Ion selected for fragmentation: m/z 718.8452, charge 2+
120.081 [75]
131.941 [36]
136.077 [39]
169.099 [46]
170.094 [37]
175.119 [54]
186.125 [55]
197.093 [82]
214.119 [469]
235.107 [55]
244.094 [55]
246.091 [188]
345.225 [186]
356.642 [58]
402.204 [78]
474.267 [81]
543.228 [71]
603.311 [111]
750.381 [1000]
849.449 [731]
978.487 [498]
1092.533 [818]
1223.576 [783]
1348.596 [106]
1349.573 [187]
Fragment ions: {"175.12": "y1", "345.23": "y3", "474.27": "y4", "603.31": "y5", "750.38": "y6", "849.45": "y7", "978.49": "y8", "1092.53": "y9", "1223.58": "y10", "214.12": "b2", "197.09": "b2-NH3", "186.13": "a2", "244.09": "NE internal", "246.09": "NM internal", "120.08": "imm(F)"}
Best match: VNMNEVFEEAVR 0.99
Monoisotopic mass: 1435.6766 Da
Precursor mass error: -0.5 ppm
Bond coverage: 9 of 11
Protein's organism: Trichoplusia ni
Order taken from the database: V1-N2, A10-V11

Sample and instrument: Species in the dataset: Spodoptera frugiperda and Trichoplusia ni. Sample details: strain: High Five; material: cells; extract: tryptic peptides, high pH reversed-phase prefractionated; method: MaxQuant Andromeda peak list, HCD FTMS. Proteins were proteolysed with trypsin. Peaks come from MaxQuant's processed lists, in which most multiply charged fragments are given as 1+.